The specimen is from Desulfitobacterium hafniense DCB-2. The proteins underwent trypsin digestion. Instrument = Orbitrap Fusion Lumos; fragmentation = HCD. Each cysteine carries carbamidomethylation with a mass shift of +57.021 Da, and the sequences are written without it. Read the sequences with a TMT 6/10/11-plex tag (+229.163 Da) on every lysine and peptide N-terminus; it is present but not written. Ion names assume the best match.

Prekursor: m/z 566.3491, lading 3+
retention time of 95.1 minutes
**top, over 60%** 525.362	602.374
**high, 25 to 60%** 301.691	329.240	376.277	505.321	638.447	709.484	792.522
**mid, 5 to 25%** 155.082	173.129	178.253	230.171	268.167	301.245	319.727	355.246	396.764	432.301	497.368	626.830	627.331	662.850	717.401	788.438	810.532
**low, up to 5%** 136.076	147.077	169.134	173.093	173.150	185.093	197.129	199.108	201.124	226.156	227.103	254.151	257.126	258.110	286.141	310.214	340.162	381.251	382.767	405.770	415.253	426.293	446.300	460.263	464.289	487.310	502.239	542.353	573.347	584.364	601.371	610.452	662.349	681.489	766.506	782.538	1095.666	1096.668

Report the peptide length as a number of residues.
Its length is 12 residues.

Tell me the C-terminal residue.
K = lysine.

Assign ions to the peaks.
376.277 → y1
505.321 → y2
602.374 → y3
301.691 → y3²⁺
717.401 → y4
788.438 → y5
329.240 → b1
426.293 → b2
525.362 → b3
638.447 → b4
709.484 → b5
810.532 → b6
1095.666 → b9
487.310 → y2-H2O
584.364 → y3-H2O
792.522 → b6-H2O
301.245 → a1
497.368 → a3
610.452 → a4
681.489 → a5
782.538 → a6
155.082 → internal AT-H2O
169.134 → internal PV-CO
173.093 → internal AT
173.129 → internal TV-CO
197.129 → internal PV
199.108 → internal PE-CO
201.124 → internal TV
227.103 → internal PE
286.141 → internal VAD
310.214 → internal PVI
381.251 → internal PVIA
230.171 → intact tag
1096.668 → b9 iso1

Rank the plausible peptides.
VPVIATVADPEK
ID confidence: high, 99%

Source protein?
LPXTG-motif cell wall anchor domain protein (Dhaf_4303, B8FUN8), residues 1651 to 1662.

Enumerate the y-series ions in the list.
y1, y2, y3, y4 and y5.

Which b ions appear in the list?
b1, b2, b3, b4, b5, b6 and b9.